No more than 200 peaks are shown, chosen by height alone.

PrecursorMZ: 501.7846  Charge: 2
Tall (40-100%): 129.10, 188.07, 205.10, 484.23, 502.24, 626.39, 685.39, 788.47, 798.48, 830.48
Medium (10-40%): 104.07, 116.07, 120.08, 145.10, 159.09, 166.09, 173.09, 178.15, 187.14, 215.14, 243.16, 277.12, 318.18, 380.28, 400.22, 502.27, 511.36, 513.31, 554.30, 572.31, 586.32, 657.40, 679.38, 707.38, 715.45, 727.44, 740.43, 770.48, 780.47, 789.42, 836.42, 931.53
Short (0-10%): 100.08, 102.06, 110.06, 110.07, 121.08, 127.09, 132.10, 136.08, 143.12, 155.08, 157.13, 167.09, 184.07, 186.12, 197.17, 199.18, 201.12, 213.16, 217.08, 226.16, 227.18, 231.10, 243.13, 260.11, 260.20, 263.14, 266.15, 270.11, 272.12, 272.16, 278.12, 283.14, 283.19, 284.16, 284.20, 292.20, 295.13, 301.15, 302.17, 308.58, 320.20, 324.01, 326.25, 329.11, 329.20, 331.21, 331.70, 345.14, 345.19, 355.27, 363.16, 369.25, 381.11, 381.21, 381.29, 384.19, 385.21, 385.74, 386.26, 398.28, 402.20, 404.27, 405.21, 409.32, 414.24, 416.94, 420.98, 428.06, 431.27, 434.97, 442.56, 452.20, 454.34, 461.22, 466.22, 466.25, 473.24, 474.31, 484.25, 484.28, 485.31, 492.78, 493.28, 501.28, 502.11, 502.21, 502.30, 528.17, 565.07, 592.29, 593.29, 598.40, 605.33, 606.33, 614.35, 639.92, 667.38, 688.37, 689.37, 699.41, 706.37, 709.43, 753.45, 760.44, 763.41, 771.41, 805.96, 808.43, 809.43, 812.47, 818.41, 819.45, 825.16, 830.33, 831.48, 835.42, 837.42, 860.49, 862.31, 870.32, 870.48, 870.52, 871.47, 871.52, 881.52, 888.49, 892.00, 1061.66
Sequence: ATDGKVLLW
Confidence in the match: 0.99
Modifications: none
Molecular formula: C47H75N11O13
Precursor error: +0.1 ppm
Share of listed intensity explained: 31%
Protein: Cytoplasmic dynein 2 intermediate chain 2 (DYNC2I2, Q96EX3)
Position in protein: 290-298
Taxon: Homo sapiens
Annotated peaks: 145.10 = a2 | 155.08 = b2-H2O | 159.09 = W immonium | 173.09 = b2 | 205.10 = y1 | 270.11 = b3-H2O | 301.15 = DGK internal | 318.18 = y2 | 326.25 = VLL internal | 345.14 = b4 | 398.28 = GKVL internal | 400.22 = DGKV internal | 402.20 = TDGK internal | 431.27 = y3 | 454.34 = KVLL internal | 473.24 = b5 | 492.78 = precursor-H2O²⁺ | 554.30 = b6-H2O | 572.31 = b6 | 657.40 = a7 | 667.38 = b7-H2O | 685.39 = b7 | 715.45 = y6 | 770.48 = a8 | 780.47 = b8-H2O | 798.48 = b8 | 812.47 = y7-H2O | 830.48 = y7 | 831.48 = y7 M+1 | 931.53 = y8

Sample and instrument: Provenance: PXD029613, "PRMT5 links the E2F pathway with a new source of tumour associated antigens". Sample origin: Homo sapiens. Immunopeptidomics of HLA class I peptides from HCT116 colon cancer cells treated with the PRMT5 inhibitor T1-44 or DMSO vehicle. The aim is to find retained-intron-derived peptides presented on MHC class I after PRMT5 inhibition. Recorded for this sample: strain: HCT116; material: colon cancer cells. Protease: none. Instrument: Orbitrap Fusion Lumos.